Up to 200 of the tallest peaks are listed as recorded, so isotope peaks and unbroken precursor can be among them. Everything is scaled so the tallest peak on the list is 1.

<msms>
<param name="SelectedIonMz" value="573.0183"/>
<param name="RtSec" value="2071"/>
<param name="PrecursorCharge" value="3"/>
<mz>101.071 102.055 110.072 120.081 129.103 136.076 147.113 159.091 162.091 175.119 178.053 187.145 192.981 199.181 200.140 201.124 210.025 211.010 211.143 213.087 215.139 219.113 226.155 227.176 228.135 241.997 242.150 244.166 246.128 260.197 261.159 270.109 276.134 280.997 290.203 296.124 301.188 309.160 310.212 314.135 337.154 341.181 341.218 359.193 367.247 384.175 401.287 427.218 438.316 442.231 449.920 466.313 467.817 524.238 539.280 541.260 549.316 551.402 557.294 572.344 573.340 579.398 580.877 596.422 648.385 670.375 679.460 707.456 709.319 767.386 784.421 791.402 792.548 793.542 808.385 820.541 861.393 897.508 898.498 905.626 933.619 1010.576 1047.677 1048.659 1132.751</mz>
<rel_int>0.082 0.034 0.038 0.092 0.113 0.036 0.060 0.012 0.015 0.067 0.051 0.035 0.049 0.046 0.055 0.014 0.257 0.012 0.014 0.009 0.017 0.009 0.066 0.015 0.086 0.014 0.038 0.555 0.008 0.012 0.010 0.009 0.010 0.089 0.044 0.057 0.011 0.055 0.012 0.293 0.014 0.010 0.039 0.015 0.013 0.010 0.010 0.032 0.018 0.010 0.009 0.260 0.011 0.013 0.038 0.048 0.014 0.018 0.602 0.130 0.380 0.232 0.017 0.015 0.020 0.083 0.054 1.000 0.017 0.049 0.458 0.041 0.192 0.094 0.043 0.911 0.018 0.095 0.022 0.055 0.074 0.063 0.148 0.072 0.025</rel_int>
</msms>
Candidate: RPLVLQLINLPTDPK
Assignment confidence: 0.99
Lower-ranked matches: -
PTMs: none; Molecular formula: C79H137N21O21; Error: +1.9 ppm; Matched intensity: 75%; Backbone bonds with an ion: 11 of 14; Source protein: Dynamin domain containing protein (ACA1_296890, L8HLM2); Residues: 539-553; Residues whose order the peaks leave open: R1-L3, P11-T12
Peaks accounted for: 707.456 is b6; 820.541 is b7; 557.294 is y5; 244.166 is y2; 784.421 is y7; 314.135 is internal PTD; 466.313 is b4; 579.398 is b5; 792.548 is a7; 1047.677 is b9; 129.103 is y1-H2O; 897.508 is y8; 228.135 is internal IN; 670.375 is y6; 101.071 is imm. Q; 933.619 is b8; 175.119 is b3-H2O++; 226.155 is y2-H2O; 147.113 is y1; 296.124 is internal PTD-H2O; 200.140 is internal IN-CO; 905.626 is a8; 679.460 is a6; 767.386 is y7-NH3; 199.181 is internal LI-CO; 290.203 is b5++; 341.218 is internal VLQ; 242.150 is internal LQ; 539.280 is y5-H2O; 427.218 is internal LPTD; 551.402 is a5; 438.316 is a4; 580.877 is b10++; 359.193 is y3; 227.176 is internal LI; 211.143 is internal PL; 367.247 is b3; 310.212 is internal PLV; 442.231 is y4-H2O; 341.181 is y3-H2O; 213.087 is internal DP

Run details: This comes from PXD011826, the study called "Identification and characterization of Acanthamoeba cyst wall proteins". The sample was sourced from Acanthamoeba castellanii str. Neff. The digestion used trypsin.